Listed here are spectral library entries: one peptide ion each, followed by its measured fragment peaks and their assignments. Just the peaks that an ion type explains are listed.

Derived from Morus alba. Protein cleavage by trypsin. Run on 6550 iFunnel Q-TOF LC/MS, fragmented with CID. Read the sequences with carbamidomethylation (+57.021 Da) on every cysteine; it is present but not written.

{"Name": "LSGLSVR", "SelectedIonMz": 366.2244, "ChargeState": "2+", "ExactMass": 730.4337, "peak_list": [[86.0959, 100, "Imm-L/I"], [531.3235, 55, "y5"], [618.3577, 47, "y6"], [201.1233, 46, "b2"], [173.1277, 32, "a2"], [357.2248, 26, "precursor-H2O²⁺"], [361.2165, 12, "y3"], [474.3009, 9, "y4"], [343.2302, 6, "a4"], [258.1425, 6, "b3"], [72.0813, 6, "Imm-V"], [371.2280, 4, "b4"], [274.1905, 4, "y2"], [600.3414, 3, "y6-H2O"]]}
Chance of being right: 95%

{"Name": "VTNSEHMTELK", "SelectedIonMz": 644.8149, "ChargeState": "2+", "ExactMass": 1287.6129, "peak_list": [[72.0795, 100, "Imm-V"], [635.8073, 71, "precursor-H2O²⁺"], [173.1255, 52, "a2"], [260.1948, 52, "y2"], [84.0794, 50, "Imm-K-NH3"], [544.7548, 35, "y9²⁺"], [758.3777, 34, "y6"], [595.2746, 30, "y10²⁺"], [490.2846, 27, "y4"], [1029.4202, 22, "b9"], [487.7311, 20, "y8²⁺"], [201.1249, 19, "b2"], [513.2250, 18, "b5-H2O"], [129.1015, 17, "y1-H2O"], [586.2702, 17, "y10-H2O²⁺"], [183.1125, 17, "b2-H2O"], [887.4140, 16, "y7"], [84.0429, 14, "Imm-E-H2O"], [478.7228, 12, "y8-H2O²⁺"], [147.1116, 11, "y1"], [900.3881, 11, "b8"], [1088.4917, 10, "y9"], [1142.5212, 8, "b10"], [441.6948, 8, "b8-H2O²⁺"], [531.2428, 8, "b5"], [974.4508, 7, "y8"]]}
Chance of being right: 99%

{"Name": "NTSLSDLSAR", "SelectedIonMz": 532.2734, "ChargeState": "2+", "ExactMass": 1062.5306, "peak_list": [[188.1012, 100, "a2"], [523.2722, 73, "precursor-H2O²⁺"], [216.0959, 70, "b2"], [523.7496, 56, "precursor-NH3²⁺"], [648.3337, 48, "y6"], [761.4188, 38, "y7"], [561.3019, 37, "y5"], [848.4367, 29, "y8"], [198.0846, 25, "b2-H2O"], [86.0964, 25, "Imm-L/I"], [175.1181, 21, "y1"], [416.2185, 20, "b4"], [446.2693, 20, "y4"], [398.1999, 16, "b4-H2O"], [285.1186, 13, "b3-H2O"], [201.1219, 12, "internal-SL"], [415.7271, 12, "y8-H2O²⁺"], [303.1264, 12, "b3"], [88.0389, 12, "Imm-D"], [158.0914, 10, "y1-NH3"], [315.1804, 8, "y3-H2O"]]}
Chance of being right: 99%

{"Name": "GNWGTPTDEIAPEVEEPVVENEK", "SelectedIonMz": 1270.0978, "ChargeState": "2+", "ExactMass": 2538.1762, "peak_list": [[1397.6754, 100, "y12"], [814.4249, 53, "y7"], [1071.4792, 50, "b10"], [1142.5029, 47, "b11"], [159.0876, 42, "Imm-W"], [943.4664, 36, "y8"], [1261.0619, 36, "precursor-H2O²⁺"], [958.3918, 32, "b9"], [1171.5640, 32, "y10"], [1012.4686, 32, "y18²⁺"], [499.1945, 30, "b5-NH3"], [516.2221, 28, "b5"], [1468.7059, 25, "y13"], [1053.4556, 24, "b10-H2O"], [519.2410, 24, "y4"], [501.2310, 22, "y4-H2O"], [472.1967, 20, "internal-VENE"], [904.4470, 20, "y16-H2O²⁺"], [358.1523, 17, "b3"], [618.3030, 16, "y5"], [1467.6555, 16, "b14"], [1091.5049, 15, "y20²⁺"]]}
Chance of being right: 99%